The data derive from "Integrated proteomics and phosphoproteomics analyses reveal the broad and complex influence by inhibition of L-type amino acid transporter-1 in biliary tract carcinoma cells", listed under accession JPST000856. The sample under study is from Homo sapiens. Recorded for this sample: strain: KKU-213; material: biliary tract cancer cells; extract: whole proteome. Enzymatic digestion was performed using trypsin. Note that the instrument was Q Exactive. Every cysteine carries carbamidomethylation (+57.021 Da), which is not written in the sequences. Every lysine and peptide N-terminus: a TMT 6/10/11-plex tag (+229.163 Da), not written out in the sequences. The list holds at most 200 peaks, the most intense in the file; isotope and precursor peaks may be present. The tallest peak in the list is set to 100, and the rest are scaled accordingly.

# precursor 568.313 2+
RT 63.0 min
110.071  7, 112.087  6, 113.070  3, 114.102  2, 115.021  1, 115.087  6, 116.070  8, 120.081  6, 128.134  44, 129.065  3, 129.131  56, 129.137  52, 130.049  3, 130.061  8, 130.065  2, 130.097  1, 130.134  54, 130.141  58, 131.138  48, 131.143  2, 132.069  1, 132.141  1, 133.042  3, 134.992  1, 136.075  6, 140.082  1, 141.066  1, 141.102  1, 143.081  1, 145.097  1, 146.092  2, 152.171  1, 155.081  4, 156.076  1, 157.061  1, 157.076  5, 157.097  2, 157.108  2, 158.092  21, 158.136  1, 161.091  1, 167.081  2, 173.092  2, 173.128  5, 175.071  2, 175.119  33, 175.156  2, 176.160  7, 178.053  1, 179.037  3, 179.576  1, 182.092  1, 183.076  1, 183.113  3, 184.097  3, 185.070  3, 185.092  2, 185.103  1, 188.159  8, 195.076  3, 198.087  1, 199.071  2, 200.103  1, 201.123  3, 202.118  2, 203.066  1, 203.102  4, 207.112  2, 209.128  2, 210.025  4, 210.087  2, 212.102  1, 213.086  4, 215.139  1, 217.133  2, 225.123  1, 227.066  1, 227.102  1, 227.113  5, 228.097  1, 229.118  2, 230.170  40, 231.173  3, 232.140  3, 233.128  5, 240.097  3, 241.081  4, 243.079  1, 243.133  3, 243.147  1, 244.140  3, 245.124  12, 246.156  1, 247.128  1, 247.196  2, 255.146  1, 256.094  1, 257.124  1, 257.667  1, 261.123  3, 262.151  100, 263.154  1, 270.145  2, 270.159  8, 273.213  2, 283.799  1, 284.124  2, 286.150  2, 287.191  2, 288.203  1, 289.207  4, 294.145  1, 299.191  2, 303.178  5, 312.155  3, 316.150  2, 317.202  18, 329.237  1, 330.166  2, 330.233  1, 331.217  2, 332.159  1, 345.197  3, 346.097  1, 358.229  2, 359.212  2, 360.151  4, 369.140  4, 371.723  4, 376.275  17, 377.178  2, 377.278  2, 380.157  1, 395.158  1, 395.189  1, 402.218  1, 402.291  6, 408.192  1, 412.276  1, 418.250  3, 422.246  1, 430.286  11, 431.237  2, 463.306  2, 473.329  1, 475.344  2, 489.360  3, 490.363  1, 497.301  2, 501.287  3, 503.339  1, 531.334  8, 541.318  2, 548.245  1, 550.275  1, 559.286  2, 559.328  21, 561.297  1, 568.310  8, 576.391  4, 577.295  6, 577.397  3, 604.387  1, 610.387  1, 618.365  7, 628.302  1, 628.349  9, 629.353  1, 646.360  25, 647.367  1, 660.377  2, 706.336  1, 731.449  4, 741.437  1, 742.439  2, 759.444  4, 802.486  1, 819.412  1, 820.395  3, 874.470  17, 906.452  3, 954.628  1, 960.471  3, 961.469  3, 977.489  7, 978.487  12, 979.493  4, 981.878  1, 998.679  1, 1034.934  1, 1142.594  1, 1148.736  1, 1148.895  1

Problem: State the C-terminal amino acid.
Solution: Arginine, i.e. R.

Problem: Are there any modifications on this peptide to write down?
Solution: Yes, the following: deamidation on N6.

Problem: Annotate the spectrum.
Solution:
175.119 y1
262.151 y2
377.178 y3
577.295 y5
706.336 y6
819.412 y7
317.202 b1
430.286 b2
559.328 b3
646.360 b4
759.444 b5
874.470 b6
157.108 y1-H2O
158.092 y1-NH3
244.140 y2-H2O
245.124 y2-NH3
360.151 y3-NH3
559.286 y5-H2O
412.276 b2-H2O
541.318 b3-H2O
628.349 b4-H2O
741.437 b5-H2O
289.207 a1
402.291 a2
531.334 a3
618.365 a4
731.449 a5
568.310 precursor++
173.128 int SI-CO
175.071 int N[+0.9840]S-CO
183.113 int SI-H2O
201.123 int SI
203.066 int N[+0.9840]S
215.139 int LE-CO
225.123 int LE-H2O
229.118 int IN[+0.9840]
243.133 int LE
312.155 int LES-H2O
316.150 int SIN[+0.9840]
330.166 int LES
112.087 imm. R-NH3
230.170 whole tag
128.134 tag reporter
129.131 tag reporter
129.137 tag reporter
130.134 tag reporter
130.141 tag reporter
131.138 tag reporter
131.143 tag reporter
132.141 tag reporter iso1
231.173 whole tag iso1
263.154 y2 iso1
629.353 b4-H2O iso1
647.367 b4 iso1

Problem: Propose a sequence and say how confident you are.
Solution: SLESIN[+0.9840]SR, 0.99